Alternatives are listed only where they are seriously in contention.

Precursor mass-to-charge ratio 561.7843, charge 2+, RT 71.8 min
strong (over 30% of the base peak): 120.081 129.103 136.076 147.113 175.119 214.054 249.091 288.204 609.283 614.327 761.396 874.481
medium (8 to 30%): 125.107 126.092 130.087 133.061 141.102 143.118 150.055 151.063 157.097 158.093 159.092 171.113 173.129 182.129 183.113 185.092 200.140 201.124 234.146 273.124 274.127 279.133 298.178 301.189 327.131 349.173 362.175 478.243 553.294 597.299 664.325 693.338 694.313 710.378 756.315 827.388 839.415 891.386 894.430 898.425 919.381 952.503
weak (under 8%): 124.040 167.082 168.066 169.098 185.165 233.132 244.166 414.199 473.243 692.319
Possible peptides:
* TM[+15.9949]IFPNDLR [near certain]
Modifications: oxidation on M2
Monoisotopic mass: 1121.5539 Da
Explained intensity: 42%
Cleavages seen: 5 of 8
Source protein: Yellow-h3 (101737681, A0A8R2QYY3)
Organism: Bombyx mori
Neutral mass: 1121.554 Da
Peak annotations:
  120.081 immonium F
  158.093 y1-NH3+
  175.119 y1+
  185.092 b2-CH4SO+
  249.091 b2+
  288.204 y2+
  298.178 b3-CH4SO+
  327.131 PND internal
  362.175 b3+
  597.299 y5-NH3+
  614.327 y5+
  761.396 y6+
  874.481 y7+

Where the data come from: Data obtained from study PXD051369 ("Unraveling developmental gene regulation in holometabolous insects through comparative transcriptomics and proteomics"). Origin (species): Bombyx mori. Experimental condition: material: whole animal; time: pupa, day 3 post-pupation; stage: pupa. The protease used was trypsin. How were the spectra acquired? On Orbitrap Exploris 480, using HCD.